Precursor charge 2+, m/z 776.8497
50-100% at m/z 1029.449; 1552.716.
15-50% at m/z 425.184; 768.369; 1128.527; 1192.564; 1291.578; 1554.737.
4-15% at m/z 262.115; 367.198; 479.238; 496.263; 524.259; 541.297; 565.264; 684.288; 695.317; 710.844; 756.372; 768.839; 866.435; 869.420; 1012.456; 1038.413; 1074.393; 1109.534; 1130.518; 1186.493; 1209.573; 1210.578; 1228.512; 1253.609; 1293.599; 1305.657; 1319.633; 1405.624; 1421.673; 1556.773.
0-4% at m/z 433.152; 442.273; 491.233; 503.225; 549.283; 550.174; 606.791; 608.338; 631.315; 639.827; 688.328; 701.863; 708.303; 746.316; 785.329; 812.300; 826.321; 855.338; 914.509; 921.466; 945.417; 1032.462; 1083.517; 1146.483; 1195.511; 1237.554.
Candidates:
1. FNYVC[+57.0215]TC[+57.0215]QIYGK 0.99
Chemical formula: C69H101N17O20S2 | Calculated mass: 1551.6850 Da | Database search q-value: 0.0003 | Neutral mass: 1551.685 Da
Peaks accounted for:
262.12 → b2
367.20 → y3
425.18 → b3
503.23 → TC[+57.0215]QI internal
524.26 → b4
550.17 → C[+57.0215]TC[+57.0215]Q internal
608.34 → y5
684.29 → b5
768.37 → y6
785.33 → b6
869.42 → y7
1029.45 → y8
1128.53 → y9
1186.49 → b9
1291.58 → y10
1405.62 → y11

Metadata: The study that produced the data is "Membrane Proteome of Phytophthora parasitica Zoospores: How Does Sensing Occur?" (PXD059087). Sampled organism(s): Phytophthora nicotianae. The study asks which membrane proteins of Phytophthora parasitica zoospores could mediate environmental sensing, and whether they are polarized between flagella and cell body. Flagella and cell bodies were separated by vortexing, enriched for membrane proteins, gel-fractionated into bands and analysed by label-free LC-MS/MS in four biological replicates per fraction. Sample details: material: zoospore cell body membrane fraction; time: zoospore stage; medium: V8 liquid medium, then 2% water agar for 7 days, zoospores released in water; extract: membrane-enriched (Mem-PER), SDS-PAGE gel band in-gel tryptic digest. The peptides come from proteins digested with trypsin. Acquisition was done on timsTOF Pro.